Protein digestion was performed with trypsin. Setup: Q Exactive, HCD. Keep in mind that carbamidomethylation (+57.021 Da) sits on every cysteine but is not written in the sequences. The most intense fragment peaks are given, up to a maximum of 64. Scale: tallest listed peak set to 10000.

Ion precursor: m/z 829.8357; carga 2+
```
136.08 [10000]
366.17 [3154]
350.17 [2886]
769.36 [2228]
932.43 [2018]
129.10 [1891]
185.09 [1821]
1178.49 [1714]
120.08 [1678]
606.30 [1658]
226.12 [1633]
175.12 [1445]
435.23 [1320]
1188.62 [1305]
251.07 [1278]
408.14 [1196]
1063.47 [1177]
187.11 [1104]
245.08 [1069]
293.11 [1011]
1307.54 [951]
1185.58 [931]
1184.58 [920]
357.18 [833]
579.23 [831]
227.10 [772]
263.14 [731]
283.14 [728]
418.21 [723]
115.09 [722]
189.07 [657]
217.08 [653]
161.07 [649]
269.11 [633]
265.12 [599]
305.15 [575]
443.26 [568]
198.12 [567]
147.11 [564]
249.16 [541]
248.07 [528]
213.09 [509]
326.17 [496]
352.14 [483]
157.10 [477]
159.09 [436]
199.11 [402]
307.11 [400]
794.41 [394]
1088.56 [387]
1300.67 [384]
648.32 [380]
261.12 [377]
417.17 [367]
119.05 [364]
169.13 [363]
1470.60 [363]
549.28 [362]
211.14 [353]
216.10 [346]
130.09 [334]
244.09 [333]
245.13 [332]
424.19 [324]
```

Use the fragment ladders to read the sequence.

The neutral mass calculated from the precursor m/z 829.8357 and charge 2+ is 1657.657 Da.

For the y series, read from the C-terminus and start from water plus a proton (19.018):
y1 175.12: +156.10 = R
y3 435.23: +260.11 = a gap (could be L/I + M(+15.99), or P + Y, in either order)
y4 549.28: +114.05 = N
y5 606.30: +57.02 = G
y6 769.36: +163.06 = Y
y7 932.43: +163.07 = Y
y8 1063.47: +131.04 = M
y9 1178.49: +115.02 = D
y10 1307.54: +129.05 = E
y11 1470.60: +163.06 = Y
Delta mass, final y ion to intact peptide (MH+): 188.06 = a gap (could be G + M, or S + T, in either order)

The b series goes from the N-terminus, and its starting value is a proton (1.007):
b2 189.07: +188.06 = a gap (could be G + M, or S + T, in either order)
b3 352.14: +163.07 = Y

Combined: [188.06 Da]YEDMYYGN[260.11 Da]R. These steps give only the mass of each gap.

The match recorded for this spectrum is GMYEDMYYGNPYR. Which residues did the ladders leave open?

GM accounts for the 188.06 gap (calc. 188.062).
PY accounts for the 260.11 gap (calc. 260.116).
Whole peptide: calculated 1657.654 Da, measured 1657.657.

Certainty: very strong, 99%
Peak labels: y1 +R (175.12); y3 +PY (435.23); y4 +N (549.28); y5 +G (606.30); y6 +Y (769.36); y7 +Y (932.43); y8 +M (1063.47); y9 +D (1178.49); y10 +E (1307.54); y11 +Y (1470.60); b2 +GM (189.07); b3 +Y (352.14); y3-NH3 (418.21); a2 (161.07); internal YED (408.14); Imm-Y (136.08)